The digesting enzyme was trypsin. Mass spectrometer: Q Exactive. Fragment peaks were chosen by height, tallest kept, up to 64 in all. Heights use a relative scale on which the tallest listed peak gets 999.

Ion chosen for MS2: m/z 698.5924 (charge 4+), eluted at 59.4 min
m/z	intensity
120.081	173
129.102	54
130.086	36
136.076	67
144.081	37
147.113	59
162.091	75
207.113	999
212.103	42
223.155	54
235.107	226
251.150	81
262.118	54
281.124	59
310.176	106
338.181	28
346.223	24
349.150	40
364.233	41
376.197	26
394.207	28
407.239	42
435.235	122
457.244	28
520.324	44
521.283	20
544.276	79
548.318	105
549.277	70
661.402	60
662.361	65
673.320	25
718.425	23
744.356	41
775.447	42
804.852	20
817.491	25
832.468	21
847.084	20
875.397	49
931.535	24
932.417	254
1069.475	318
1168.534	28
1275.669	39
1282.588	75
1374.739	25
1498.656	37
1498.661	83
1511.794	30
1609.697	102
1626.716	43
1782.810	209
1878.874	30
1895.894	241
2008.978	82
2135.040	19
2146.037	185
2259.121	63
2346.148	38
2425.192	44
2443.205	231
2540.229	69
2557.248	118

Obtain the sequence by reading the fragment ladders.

The precursor ion (m/z 698.5924, charge 4+) has a neutral mass of 2790.340 Da.

The y ions, taken from the C-terminus, build up from water plus a proton (19.018):
y1 147.113: +128.095 = K
y2 310.176: +163.063 = Y
y3 457.244: +147.068 = F
y4 544.276: +87.032 = S
y5 673.320: +129.044 = E
y6 744.356: +71.036 = A
y7 875.397: +131.041 = M
y8 932.417: +57.020 = G
y9 1069.475: +137.058 = H
y10 1168.534: +99.059 = V
y11 1282.588: +114.054 = N
y13 1498.661: +216.073 = possibly D + T, or E + S
y14 1626.716: +128.055 = Q
y 1782.810: +156.094 = possibly R, or G + V
y 1895.894: +113.084 = L/I
y 2008.978: +113.084 = L/I
y 2146.037: +137.059 = H
y 2259.121: +113.084 = L/I
y 2346.148: +87.027 = S
y 2443.205: +97.057 = P
y 2557.248: +114.043 = N
Final y -> MH+: 234.10 = possibly A + Y, or F + S, or H + P

Reading from the N-terminal end, the b series starts at a proton (1.007):
b2 235.107: +234.100 = possibly A + Y, or F + S, or H + P
b3 349.150: +114.043 = N

Sequence with mass gaps: <gap 234.100>NPSLHLL<gap 156.094>Q<gap 216.073>NVHGMAESFYK. L = Leu or Ile.

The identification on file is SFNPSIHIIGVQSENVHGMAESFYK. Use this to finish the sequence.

SF weighs 234.100, for the gap of 234.100.
GV weighs 156.090, for the gap of 156.094.
SE weighs 216.075, for the gap of 216.073.
The whole peptide comes to 2790.344 Da, against 2790.340 measured.

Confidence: 0.99
Matched peaks: {"imm F": 120.081, "y1-H2O": 129.102, "y1-NH3": 130.086, "imm Y": 136.076, "y1": 147.113, "a2": 207.113, "internal NP": 212.103, "internal IH-CO": 223.155, "b2": 235.107, "internal IH": 251.150, "internal FN": 262.118, "y2": 310.176, "internal SIH": 338.181, "b3": 349.150, "internal IHI": 364.233, "internal PSIH": 435.235, "y3": 457.244, "y4": 544.276, "internal PSIHI": 548.318, "internal PSIHII": 661.402, "y5": 673.320, "y6": 744.356, "y14-H2O²⁺": 804.852, "y7": 875.397, "y8": 932.417, "y9": 1069.475, "y10": 1168.534, "y11": 1282.588, "y13": 1498.661, "y14-NH3": 1609.697, "y14": 1626.716, "y16": 1782.810, "y17-NH3": 1878.874, "y17": 1895.894, "y18": 2008.978, "y19": 2146.037, "y20": 2259.121, "y21": 2346.148, "y22-H2O": 2425.192, "y22": 2443.205, "y23-NH3": 2540.229, "y23": 2557.248}